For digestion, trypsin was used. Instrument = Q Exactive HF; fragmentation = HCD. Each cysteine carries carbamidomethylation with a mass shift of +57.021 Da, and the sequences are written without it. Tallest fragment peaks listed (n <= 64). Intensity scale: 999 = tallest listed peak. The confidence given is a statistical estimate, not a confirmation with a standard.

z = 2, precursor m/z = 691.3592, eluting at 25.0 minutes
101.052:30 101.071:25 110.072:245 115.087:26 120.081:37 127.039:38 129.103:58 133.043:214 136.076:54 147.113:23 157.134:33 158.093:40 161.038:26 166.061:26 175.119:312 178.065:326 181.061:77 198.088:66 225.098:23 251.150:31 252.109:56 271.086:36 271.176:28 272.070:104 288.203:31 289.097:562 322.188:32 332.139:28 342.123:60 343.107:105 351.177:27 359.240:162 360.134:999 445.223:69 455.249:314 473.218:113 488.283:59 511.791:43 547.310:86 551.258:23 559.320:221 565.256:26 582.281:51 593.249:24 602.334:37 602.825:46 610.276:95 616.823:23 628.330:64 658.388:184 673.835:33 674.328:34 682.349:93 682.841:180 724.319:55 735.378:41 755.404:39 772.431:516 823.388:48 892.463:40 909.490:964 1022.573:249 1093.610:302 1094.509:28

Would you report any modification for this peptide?
None to report.

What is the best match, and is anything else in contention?
* CQAIHNVAEAIR, 0.99

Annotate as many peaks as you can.
b3+ (360.134), y8+ (909.490), b2+ (289.097), y7+ (772.431), y8++ (455.249), y1+ (175.119), y10+ (1093.610), y9+ (1022.573), immonium H (110.072), y5+ (559.320), a1+ (133.043), y6+ (658.388), prec-NH3++ (682.841), y3+ (359.240), b4+ (473.218), b3-NH3+ (343.107), b2-NH3+ (272.070), b5+ (610.276), prec-H2O++ (682.349), y10++ (547.310), a4+ (445.223), b3-H2O+ (342.123), y4+ (488.283), internal HN (252.109), b6+ (724.319), a5+ (582.281), b7+ (823.388), y11-NH3++ (602.825), y9++ (511.791), y1-NH3+ (158.093), y8-NH3+ (892.463), y7-NH3+ (755.404), y11-H2O++ (602.334), b2-H2O+ (271.086), internal AIH (322.188), internal IH (251.150), y2+ (288.203), a3+ (332.139), y2-NH3+ (271.176), b10+ (1094.509), internal HNV (351.177), immonium Q (101.071), b5-NH3+ (593.249)

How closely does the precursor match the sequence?
Error +7.7 ppm vs. calculated m/z 691.3539.

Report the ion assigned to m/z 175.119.
m/z 175.119 is assigned as y1+, that is, the last residue (R), charge 1+.